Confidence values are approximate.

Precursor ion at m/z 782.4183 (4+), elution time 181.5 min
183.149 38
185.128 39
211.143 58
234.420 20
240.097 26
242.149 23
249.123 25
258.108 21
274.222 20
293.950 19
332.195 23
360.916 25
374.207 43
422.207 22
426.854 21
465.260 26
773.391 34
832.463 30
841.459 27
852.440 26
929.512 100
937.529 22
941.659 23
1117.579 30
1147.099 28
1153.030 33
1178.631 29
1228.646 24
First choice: LAFEPLYWNVLLDGKHLGMPPTLVM[Oxidation]AGK
Conf.: highly likely, 90%
PTMs: oxidation on M25
Share of listed intensity explained: 40%
Backbone bonds with an ion: 7 of 27
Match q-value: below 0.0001
Neutral mass: 3125.644 Da
Order taken from the database: L1-A2, E4-L6, Y7-L17, G18-M19, P21-V24, M25-K28
Assignments:
183.149 38 unassigned
185.128 39 b2
211.143 58 unassigned
234.420 20 unassigned
240.097 26 unassigned
242.149 23 unassigned
249.123 25 unassigned
258.108 21 unassigned
274.222 20 unassigned
293.950 19 unassigned
332.195 23 b3
360.916 25 unassigned
374.207 43 PLY internal
422.207 22 y4
426.854 21 unassigned
465.260 26 y9²⁺
773.391 34 unassigned
832.463 30 y8
841.459 27 unassigned
852.440 26 unassigned
929.512 100 y9
937.529 22 unassigned
941.659 23 unassigned
1117.579 30 y11
1147.099 28 unassigned
1153.030 33 unassigned
1178.631 29 unassigned
1228.646 24 y22²⁺

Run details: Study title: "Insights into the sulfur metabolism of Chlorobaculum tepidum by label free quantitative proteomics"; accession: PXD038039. organism=Chlorobaculum tepidum TLS. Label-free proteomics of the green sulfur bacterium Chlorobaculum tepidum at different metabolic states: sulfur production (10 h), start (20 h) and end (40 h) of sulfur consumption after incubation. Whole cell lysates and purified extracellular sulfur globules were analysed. The proteins underwent trypsin digestion. Fragmentation mode: HCD.